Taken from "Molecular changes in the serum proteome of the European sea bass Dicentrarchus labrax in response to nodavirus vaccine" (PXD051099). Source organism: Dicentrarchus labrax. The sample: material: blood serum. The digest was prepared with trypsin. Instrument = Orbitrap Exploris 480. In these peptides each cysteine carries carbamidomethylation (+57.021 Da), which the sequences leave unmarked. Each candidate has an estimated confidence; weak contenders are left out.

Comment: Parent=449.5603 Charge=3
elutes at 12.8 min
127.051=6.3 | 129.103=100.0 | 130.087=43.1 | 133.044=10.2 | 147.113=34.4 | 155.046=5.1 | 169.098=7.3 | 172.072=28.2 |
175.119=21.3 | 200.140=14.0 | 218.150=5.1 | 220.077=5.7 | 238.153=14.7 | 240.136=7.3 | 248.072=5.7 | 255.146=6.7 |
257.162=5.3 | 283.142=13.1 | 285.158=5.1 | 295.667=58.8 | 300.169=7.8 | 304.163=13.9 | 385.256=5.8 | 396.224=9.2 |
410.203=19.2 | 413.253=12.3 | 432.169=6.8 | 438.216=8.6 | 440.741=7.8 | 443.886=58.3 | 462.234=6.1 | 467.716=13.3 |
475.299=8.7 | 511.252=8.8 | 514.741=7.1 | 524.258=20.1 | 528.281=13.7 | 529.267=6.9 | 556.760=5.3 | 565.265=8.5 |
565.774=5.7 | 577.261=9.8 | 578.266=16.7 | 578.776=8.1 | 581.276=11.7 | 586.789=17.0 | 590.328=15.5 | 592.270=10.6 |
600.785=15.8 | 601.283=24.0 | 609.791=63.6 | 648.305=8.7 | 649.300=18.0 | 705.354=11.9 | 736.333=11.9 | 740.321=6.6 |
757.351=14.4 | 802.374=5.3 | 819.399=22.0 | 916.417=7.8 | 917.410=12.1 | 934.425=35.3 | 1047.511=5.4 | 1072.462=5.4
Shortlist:
- KGNIDNDDRTAK - 99%
Error: +0.3 ppm
Cleavages seen: 11 of 11
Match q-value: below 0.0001
From protein: Complement C3 (LOC127354389, A0A8C4HN87)
Protein's organism: Dicentrarchus labrax
Neutral mass: 1345.659 Da
Assignments:
147.113: y1
218.150: y2
475.299: y4
238.153: y4++
590.328: y5
295.667: y5++
705.354: y6
819.399: y7
410.203: y7++
934.425: y8
467.716: y8++
1047.511: y9
524.258: y9++
581.276: y10++
609.791: y11++
300.169: b3
413.253: b4
528.281: b5
757.351: b7
514.741: b9++
565.265: b10++
600.785: b11++
129.103: y1-H2O
130.087: y1-NH3
200.140: y2-H2O
802.374: y7-NH3
916.417: y8-H2O
601.283: y11-NH3++
169.098: b2-NH3
283.142: b3-NH3
396.224: b4-NH3
511.252: b5-NH3
740.321: b7-NH3
592.270: b11-NH3++
385.256: a4
443.886: precursor-NH3+++
172.072: int(GN)
285.158: int(GNI)